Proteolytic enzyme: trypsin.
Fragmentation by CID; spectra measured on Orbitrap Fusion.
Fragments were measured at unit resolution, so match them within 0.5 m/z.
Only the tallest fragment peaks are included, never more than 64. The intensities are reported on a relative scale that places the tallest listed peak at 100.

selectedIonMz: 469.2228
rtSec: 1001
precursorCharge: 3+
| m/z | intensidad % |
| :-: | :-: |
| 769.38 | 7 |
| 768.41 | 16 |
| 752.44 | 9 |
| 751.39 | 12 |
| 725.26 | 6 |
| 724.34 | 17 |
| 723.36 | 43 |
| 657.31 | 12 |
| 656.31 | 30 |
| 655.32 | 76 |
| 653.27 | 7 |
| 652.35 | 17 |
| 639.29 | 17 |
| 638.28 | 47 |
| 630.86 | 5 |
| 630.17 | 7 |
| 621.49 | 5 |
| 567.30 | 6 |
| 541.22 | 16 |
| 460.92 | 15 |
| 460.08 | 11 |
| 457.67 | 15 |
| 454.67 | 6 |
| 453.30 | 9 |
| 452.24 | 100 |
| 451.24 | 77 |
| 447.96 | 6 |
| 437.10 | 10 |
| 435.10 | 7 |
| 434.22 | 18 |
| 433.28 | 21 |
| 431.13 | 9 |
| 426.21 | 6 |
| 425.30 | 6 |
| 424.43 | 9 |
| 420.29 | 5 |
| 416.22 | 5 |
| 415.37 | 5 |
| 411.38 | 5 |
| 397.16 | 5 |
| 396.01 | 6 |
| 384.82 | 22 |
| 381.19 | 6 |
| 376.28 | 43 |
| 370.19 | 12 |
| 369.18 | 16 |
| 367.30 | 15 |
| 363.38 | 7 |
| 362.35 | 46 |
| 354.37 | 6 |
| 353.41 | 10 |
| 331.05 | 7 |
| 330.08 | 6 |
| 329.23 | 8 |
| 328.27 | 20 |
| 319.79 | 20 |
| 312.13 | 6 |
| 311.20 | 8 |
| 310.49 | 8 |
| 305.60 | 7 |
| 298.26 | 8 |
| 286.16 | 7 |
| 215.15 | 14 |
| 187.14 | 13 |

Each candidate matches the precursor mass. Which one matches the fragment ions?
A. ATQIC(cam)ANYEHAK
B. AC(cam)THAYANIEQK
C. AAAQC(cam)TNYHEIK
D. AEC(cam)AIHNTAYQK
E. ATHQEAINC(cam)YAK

Which one? E, ATHQEAINC(cam)YAK. Matched b and y fragment ions: 3 for A, 4 for B, 2 for C, 5 for D and 15 for E.

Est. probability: 0.99
Fragment ions:
b6^2	319.79
y5^2	328.27
b7-H2O^2	367.30
b7^2	376.28
y3	381.19
y6^2	384.82
b8-H2O^2	424.43
b8^2	433.28
y4	541.22
b5	567.30
b6	638.28
b6+i	639.29
y5	655.32
y5+i	656.31
b7	751.39
y6	768.41
y6+i	769.38